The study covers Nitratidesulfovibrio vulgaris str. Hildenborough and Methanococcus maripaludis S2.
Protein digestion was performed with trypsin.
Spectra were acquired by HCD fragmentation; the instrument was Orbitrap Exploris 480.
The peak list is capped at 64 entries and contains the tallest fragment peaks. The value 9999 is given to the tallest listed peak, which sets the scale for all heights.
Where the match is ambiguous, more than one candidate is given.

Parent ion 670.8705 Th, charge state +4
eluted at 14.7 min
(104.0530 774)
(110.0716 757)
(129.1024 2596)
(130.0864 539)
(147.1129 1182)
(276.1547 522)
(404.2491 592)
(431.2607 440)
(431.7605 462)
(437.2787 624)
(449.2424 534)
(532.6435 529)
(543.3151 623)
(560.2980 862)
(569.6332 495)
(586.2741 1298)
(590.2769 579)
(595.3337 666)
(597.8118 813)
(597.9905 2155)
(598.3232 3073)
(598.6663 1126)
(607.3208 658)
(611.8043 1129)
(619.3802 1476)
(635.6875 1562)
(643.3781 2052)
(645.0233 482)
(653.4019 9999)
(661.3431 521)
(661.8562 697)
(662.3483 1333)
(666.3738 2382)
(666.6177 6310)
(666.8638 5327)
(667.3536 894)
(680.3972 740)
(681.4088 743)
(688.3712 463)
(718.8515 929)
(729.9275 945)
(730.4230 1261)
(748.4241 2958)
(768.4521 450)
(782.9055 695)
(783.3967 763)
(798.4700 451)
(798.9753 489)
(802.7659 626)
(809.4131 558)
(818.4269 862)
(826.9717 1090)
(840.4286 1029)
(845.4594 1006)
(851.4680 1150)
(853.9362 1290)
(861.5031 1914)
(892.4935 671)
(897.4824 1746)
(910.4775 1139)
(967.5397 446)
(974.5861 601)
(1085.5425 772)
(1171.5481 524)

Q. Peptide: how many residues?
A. It has 24 residues.

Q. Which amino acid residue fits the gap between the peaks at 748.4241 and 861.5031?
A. The spacing comes out at 113.0790. That corresponds to leucine or isoleucine (L/I), residue mass 113.0841.

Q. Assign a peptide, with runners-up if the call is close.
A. VLRPSQSEMGHVDKAALLESKKEK 99%

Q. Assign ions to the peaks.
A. {"104.0530": "Imm-M", "110.0716": "Imm-H", "129.1024": "y(1)-H2O", "130.0864": "y(1)-NH3", "147.1129": "y(1)", "276.1547": "y(2)", "404.2491": "y(3)", "431.2607": "y(7)++", "431.7605": "y(7)++ isotope", "449.2424": "b(8)++", "532.6435": "y(14)+++", "569.6332": "b(16)+++", "595.3337": "y(16)+++", "607.3208": "b(17)+++", "611.8043": "b(11)++", "619.3802": "y(5)", "645.0233": "b(18)+++", "661.3431": "b(12)++", "666.3738": "precursor-H2O++++", "666.6177": "precursor-NH3++++", "666.8638": "precursor-NH3++++ isotope", "667.3536": "y(18)+++", "680.3972": "y(12)++", "681.4088": "b(6)", "718.8515": "b(13)++", "729.9275": "y(13)++", "730.4230": "y(6)-H2O", "748.4241": "y(6)", "782.9055": "b(14)++", "798.4700": "y(14)++", "798.9753": "y(14)++ isotope", "809.4131": "b(15)-H2O++", "818.4269": "b(15)++", "826.9717": "y(15)++", "845.4594": "b(23)+++", "853.9362": "b(16)++", "861.5031": "y(7)", "892.4935": "y(16)++", "897.4824": "b(8)", "910.4775": "b(17)++", "974.5861": "y(8)", "1085.5425": "b(10)"}

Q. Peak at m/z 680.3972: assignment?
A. The ion y(12)++ accounts for m/z 680.3972: the last 12 residues (DKAALLESKKEK), charge 2+.